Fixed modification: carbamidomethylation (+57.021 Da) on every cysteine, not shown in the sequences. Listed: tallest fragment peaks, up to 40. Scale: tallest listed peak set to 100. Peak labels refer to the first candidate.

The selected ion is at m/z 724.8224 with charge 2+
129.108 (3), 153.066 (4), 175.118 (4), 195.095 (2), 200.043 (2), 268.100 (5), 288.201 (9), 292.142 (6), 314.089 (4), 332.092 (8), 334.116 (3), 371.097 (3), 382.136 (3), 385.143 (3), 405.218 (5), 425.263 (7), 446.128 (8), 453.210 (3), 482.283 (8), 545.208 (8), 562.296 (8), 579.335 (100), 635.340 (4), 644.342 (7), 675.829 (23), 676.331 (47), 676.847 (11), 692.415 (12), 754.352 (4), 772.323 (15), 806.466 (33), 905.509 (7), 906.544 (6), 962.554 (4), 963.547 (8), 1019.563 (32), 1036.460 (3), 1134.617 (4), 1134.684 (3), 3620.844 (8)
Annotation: 175.118 -> y1 +R, 288.201 -> y2 +L, 425.263 -> y3 +H, 482.283 -> y4 +G, 579.335 -> y5 +P, 692.415 -> y6 +L, 806.466 -> y7 +N, 962.554 -> y9 +GV, 1019.563 -> y10 +G, 1134.617 -> y11 +D, 332.092 -> b3-H3PO4, 446.128 -> b5-H3PO4, 545.208 -> b6-H3PO4, 772.323 -> b8-H3PO4, 675.829 -> precursor-H3PO4^2, 292.142 -> int PGH
Shortlist:
1) S(ph)M(ox)DGGVNLPGHLR 0.99
Modified residues: phosphorylation on S1 and oxidation on M2
Molecular formula: C56H94N19O22PS
Calculated mass: 1447.6279 Da
Precursor error: +1.6 ppm
Explained intensity: 64%
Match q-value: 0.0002
Measured neutral mass: 1447.630 Da

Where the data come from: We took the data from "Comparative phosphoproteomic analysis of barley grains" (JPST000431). Recorded for this sample: organism: Hordeum vulgare; material: seed embryo; extract: phosphopeptide enrichment (HAMMOC). Proteolysis: trypsin. What were the spectra measured on? TripleTOF 5600.